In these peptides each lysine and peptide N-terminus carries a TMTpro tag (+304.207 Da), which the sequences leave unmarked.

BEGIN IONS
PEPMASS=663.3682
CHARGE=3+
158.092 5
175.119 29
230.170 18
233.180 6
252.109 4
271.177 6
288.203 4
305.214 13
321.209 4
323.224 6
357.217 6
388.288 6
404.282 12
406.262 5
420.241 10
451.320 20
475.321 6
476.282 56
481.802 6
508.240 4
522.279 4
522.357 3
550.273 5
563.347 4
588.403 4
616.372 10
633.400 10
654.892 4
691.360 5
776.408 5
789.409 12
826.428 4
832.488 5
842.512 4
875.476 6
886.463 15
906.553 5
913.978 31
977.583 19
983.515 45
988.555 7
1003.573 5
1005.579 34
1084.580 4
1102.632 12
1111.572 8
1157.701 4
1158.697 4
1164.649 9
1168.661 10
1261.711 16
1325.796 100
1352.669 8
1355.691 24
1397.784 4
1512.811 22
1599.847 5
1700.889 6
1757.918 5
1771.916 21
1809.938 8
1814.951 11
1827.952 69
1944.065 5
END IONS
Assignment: TARPFGAPPPTDSTLR
Probability: 0.99
Monoisotopic mass: 1987.0812 Da
Explained intensity: 44%
Bond coverage: 11 of 15
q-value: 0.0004
Protein match: PDZ and LIM domain protein 7 (Pdlim7, Q3TJD7)
Observed mass: 1987.083 Da
Residues the ladder does not order: A2-R3, P4-F5, G6-A7, P10-T11
Annotation: 158.092 y1-NH3, 175.119 y1, 271.177 y2-NH3, 288.203 y2, 305.214 whole tag, 357.217 b4-NH3(2+), 406.262 b1, 476.282 y4, 508.240 internal PPPTD, 616.372 b3-NH3, 633.400 b3, 789.409 y7, 886.463 y8, 977.583 a7, 983.515 y9, 988.555 b7-NH3, 1005.579 b7, 1102.632 b8, 1111.572 y11, 1355.691 y13, 1397.784 b11, 1512.811 b12, 1599.847 b13, 1700.889 b14

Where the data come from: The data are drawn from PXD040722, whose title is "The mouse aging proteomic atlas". Derived from Mus musculus. For digestion, trypsin was used. Acquisition instrument: Orbitrap Fusion Lumos.